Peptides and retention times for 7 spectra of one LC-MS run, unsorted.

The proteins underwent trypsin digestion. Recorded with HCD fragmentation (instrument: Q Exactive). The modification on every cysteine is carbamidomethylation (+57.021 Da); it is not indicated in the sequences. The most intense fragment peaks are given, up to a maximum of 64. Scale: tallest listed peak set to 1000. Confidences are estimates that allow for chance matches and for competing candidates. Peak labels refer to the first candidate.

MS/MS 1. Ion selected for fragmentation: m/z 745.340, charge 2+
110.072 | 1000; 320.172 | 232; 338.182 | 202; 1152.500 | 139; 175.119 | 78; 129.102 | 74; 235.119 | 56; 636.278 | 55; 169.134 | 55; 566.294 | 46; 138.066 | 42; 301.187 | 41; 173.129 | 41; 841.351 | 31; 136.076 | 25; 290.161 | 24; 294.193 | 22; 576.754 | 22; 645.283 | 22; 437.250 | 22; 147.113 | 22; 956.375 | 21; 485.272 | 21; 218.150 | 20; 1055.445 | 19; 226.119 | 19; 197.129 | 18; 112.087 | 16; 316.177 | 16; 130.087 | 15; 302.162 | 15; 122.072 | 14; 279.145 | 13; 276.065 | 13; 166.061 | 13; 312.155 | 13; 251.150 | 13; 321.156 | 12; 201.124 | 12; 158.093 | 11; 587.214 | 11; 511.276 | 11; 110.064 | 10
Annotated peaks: 175.119 [y(1)] | 437.250 [y(3)] | 566.294 [y(4)] | 841.351 [y(6)] | 956.375 [y(7)] | 1055.445 [y(8)] | 645.283 [y(10)^2] | 201.124 [b(2)] | 338.182 [b(3)] | 1152.500 [b(10)] | 576.754 [b(10)^2] | 158.093 [y(1)-NH3] | 321.156 [y(2)-NH3] | 636.278 [y(10)-H2O^2] | 320.172 [b(3)-H2O] | 173.129 [a(2)] | 169.134 [PV-CO internal] | 197.129 [PV internal] | 235.119 [HP internal] | 251.150 [LH internal] | 276.065 [DC internal] | 312.155 [PVD internal] | 587.214 [PVDCD internal] | 110.072 [imm H] | 112.087 [imm R-NH3] | 136.076 [imm Y]
Suggested sequence: SLHPVDCDEVYR
Reliability: 0.99
Recorded at 14.3 min

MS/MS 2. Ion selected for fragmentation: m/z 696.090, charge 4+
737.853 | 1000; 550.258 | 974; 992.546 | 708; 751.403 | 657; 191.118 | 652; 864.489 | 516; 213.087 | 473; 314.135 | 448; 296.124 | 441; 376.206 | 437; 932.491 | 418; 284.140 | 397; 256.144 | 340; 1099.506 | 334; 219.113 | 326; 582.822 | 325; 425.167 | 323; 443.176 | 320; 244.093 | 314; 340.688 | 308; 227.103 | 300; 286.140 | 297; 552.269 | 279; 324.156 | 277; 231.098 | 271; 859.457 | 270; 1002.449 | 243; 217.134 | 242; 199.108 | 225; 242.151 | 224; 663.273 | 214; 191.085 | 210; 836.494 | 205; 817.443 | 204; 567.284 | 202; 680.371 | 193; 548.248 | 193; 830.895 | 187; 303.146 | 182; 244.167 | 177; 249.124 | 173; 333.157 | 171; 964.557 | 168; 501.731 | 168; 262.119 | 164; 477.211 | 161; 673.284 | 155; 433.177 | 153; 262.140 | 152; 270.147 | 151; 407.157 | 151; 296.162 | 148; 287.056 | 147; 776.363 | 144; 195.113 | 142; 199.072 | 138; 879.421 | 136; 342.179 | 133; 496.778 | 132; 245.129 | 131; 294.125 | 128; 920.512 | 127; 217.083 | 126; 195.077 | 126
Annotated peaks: 303.146 [y(2)] | 477.211 [y(4)] | 548.248 [y(5)] | 663.273 [y(6)] | 776.363 [y(7)] | 1002.449 [y(9)] | 501.731 [y(9)^2] | 1099.506 [y(10)] | 550.258 [y(10)^2] | 567.284 [b(4)] | 680.371 [b(5)] | 340.688 [b(5)^2] | 751.403 [b(6)] | 376.206 [b(6)^2] | 864.489 [b(7)] | 992.546 [b(8)] | 496.778 [b(8)^2] | 836.494 [a(7)] | 964.557 [a(8)] | 296.124 [PDT-H2O internal] | 296.162 [TPP internal] | 314.135 [PDT internal] | 324.156 [PPE internal] | 443.176 [PDTE internal] | 552.269 [PPELD internal]
Suggested sequence: RHCILAIQPDTEFTPPELDASSFH
Reliability: 0.99
Recorded at 35.5 min

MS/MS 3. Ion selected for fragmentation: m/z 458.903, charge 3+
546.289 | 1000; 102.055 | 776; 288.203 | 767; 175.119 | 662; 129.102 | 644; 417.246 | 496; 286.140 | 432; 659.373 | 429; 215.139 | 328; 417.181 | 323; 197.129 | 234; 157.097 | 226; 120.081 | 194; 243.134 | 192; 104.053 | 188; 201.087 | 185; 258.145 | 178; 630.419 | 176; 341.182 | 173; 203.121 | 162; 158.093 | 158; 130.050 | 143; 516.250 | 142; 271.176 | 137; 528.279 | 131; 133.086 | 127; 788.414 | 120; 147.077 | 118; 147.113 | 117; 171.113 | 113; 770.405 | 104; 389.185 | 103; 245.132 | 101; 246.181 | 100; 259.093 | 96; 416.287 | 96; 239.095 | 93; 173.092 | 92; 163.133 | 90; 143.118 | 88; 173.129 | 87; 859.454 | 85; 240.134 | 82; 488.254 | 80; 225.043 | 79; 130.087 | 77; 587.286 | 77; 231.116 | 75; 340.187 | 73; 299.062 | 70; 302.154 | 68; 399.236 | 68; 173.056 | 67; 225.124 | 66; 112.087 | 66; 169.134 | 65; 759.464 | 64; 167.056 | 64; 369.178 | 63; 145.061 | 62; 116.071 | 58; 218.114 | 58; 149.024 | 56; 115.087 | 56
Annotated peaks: 175.119 [y(1)] | 288.203 [y(2)] | 417.246 [y(3)] | 546.289 [y(4)] | 659.373 [y(5)] | 788.414 [y(6)] | 859.454 [y(7)] | 173.056 [b(2)] | 286.140 [b(3)] | 417.181 [b(4)] | 516.250 [b(5)] | 587.286 [b(6)] | 158.093 [y(1)-NH3] | 271.176 [y(2)-NH3] | 399.236 [y(3)-H2O] | 528.279 [y(4)-H2O] | 770.405 [y(6)-H2O] | 145.061 [a(2)] | 258.145 [a(3)] | 389.185 [a(4)] | 488.254 [a(5)] | 143.118 [GL-CO internal] | 171.113 [GL internal] | 173.092 [AE-CO internal] | 201.087 [AE internal] | 203.121 [MV-CO internal] | 215.139 [EI-CO internal] | 225.124 [EI-H2O internal] | 231.116 [MV internal] | 243.134 [EI internal] | 245.132 [LM internal] | 259.093 [EE internal] | 302.154 [GLM internal] | 102.055 [imm E] | 104.053 [imm M] | 112.087 [imm R-NH3]
Suggested sequence: N(deam)GLMVAEIEELR
Reliability: 0.98
Recorded at 47.8 min

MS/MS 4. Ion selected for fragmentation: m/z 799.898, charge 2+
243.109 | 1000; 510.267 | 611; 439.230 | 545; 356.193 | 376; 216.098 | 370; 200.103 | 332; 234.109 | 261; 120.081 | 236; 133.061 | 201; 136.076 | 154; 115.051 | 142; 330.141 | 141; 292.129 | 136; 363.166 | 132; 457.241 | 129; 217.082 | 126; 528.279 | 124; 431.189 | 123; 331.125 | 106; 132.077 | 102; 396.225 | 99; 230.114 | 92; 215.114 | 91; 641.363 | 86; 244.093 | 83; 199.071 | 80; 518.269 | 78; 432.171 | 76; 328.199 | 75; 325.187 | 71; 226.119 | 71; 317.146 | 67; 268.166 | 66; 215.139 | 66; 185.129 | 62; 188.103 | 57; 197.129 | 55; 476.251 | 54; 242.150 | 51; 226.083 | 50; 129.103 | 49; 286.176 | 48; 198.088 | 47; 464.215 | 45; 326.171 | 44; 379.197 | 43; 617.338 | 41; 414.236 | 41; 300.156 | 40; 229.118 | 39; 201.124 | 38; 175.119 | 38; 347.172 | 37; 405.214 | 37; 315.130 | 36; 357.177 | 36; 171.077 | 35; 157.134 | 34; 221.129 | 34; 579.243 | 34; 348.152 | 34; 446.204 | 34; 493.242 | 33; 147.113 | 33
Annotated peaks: 133.061 [y(1)] | 234.109 [y(2)] | 348.152 [y(3)] | 115.051 [b(1)] | 243.109 [b(2)] | 356.193 [b(3)] | 457.241 [b(4)] | 528.279 [b(5)] | 641.363 [b(6)] | 216.098 [y(2)-H2O] | 217.082 [y(2)-NH3] | 330.141 [y(3)-H2O] | 331.125 [y(3)-NH3] | 431.189 [y(4)-H2O] | 432.171 [y(4)-NH3] | 579.243 [y(5)-NH3] | 226.083 [b(2)-NH3] | 439.230 [b(4)-H2O] | 510.267 [b(5)-H2O] | 215.114 [a(2)] | 328.199 [a(3)] | 157.134 [AL-CO internal] | 185.129 [AL internal] | 197.129 [LT-H2O internal] | 200.103 [QA internal] | 215.139 [LT internal] | 242.150 [QL internal] | 268.166 [LTA-H2O internal] | 286.176 [LTA internal] | 292.129 [YQ internal] | 317.146 [TNT internal] | 347.172 [QAF internal] | 363.166 [YQA internal] | 405.214 [LYQ internal] | 414.236 [QLTA internal] | 464.215 [FTNT internal] | 476.251 [ALYQ internal] | 120.081 [imm F] | 136.076 [imm Y]
Suggested sequence: (carb)-AQLTALYQAFTNTN
Reliability: 0.90
Recorded at 82.4 min

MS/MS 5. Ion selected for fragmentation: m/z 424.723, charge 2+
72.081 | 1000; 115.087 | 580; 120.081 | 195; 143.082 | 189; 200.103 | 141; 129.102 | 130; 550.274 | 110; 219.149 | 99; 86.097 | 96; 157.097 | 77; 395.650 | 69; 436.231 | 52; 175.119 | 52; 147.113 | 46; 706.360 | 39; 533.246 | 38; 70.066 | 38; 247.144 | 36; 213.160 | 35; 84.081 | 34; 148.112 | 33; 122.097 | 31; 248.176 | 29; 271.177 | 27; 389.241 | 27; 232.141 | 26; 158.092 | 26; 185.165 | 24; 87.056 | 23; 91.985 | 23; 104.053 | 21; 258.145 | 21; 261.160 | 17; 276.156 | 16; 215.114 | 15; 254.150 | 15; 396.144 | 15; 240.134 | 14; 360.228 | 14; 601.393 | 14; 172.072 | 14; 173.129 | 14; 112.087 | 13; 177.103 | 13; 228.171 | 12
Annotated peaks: 175.119 [y(1)] | 232.141 [y(2)] | 436.231 [y(4)] | 550.274 [y(5)] | 706.360 [y(7)] | 143.082 [b(1)] | 200.103 [b(2)] | 158.092 [y(1)-NH3] | 215.114 [y(2)-NH3] | 533.246 [y(5)-NH3] | 115.087 [a(1)] | 271.177 [a(3)] | 129.102 [GV-CO internal] | 157.097 [GV internal] | 172.072 [NG internal] | 72.081 [imm V] | 87.056 [imm N] | 112.087 [imm R-NH3] | 120.081 [imm F]
Suggested sequence: (carb)-VGVNGFGR
Reliability: 0.90
Recorded at 24.5 min

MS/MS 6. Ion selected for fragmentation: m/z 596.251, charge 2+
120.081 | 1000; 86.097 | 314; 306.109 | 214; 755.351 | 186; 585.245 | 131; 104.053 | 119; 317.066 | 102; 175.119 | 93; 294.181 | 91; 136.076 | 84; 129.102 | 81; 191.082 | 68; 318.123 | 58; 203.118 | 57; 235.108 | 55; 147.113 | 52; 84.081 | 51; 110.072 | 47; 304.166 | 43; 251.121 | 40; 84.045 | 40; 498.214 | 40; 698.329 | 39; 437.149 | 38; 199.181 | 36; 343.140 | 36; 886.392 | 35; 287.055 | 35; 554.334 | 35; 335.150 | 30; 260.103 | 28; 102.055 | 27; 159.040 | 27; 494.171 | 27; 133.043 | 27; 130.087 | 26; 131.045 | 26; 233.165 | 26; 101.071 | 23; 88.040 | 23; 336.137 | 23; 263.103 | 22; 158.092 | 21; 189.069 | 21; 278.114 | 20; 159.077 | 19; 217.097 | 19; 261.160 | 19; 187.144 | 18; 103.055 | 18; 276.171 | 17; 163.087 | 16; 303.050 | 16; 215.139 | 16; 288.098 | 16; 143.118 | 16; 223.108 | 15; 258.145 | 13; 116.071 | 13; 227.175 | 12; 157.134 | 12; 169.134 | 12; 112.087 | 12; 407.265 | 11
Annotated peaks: 175.119 [y(1)] | 335.150 [y(2)] | 498.214 [y(3)] | 585.245 [y(4)] | 698.329 [y(5)] | 755.351 [y(6)] | 886.392 [y(7)] | 159.040 [b(1)] | 306.109 [b(2)] | 437.149 [b(3)] | 494.171 [b(4)] | 158.092 [y(1)-NH3] | 318.123 [y(2)-NH3] | 288.098 [b(2)-H2O] | 131.045 [a(1)] | 278.114 [a(2)] | 189.069 [MG internal] | 258.145 [GLS internal] | 336.137 [FMG internal] | 86.097 [imm L/I] | 88.040 [imm D] | 104.053 [imm M] | 112.087 [imm R-NH3] | 120.081 [imm F] | 133.043 [imm C(cam)] | 136.076 [imm Y]
Suggested sequence: (carb)-DFMGLSYCR
Reliability: 0.85
Recorded at 43.1 min

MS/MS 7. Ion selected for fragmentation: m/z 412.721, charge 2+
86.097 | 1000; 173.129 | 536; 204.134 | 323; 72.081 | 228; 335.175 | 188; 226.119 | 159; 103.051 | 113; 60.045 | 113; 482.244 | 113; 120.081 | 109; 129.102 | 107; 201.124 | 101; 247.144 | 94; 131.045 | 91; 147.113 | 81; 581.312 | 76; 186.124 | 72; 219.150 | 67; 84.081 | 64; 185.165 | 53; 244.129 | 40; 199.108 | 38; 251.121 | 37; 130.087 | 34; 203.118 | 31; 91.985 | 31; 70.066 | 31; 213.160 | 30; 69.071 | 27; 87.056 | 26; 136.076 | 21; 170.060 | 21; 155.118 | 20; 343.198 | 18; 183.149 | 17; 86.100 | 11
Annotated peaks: 147.113 [y(1)] | 204.134 [y(2)] | 335.175 [y(3)] | 482.244 [y(4)] | 581.312 [y(5)] | 131.045 [b(1)] | 244.129 [b(2)] | 343.198 [b(3)] | 129.102 [y(1)-H2O] | 130.087 [y(1)-NH3] | 186.124 [y(2)-H2O] | 226.119 [b(2)-H2O] | 103.051 [a(1)] | 185.165 [IV-CO internal] | 213.160 [IV internal] | 219.150 [VF-CO internal] | 247.144 [VF internal] | 60.045 [imm S] | 72.081 [imm V] | 84.081 [imm K-NH3] | 86.097 [imm L/I] | 120.081 [imm F]
Suggested sequence: (carb)-SIVFMGK
Reliability: 0.90
Recorded at 36.1 min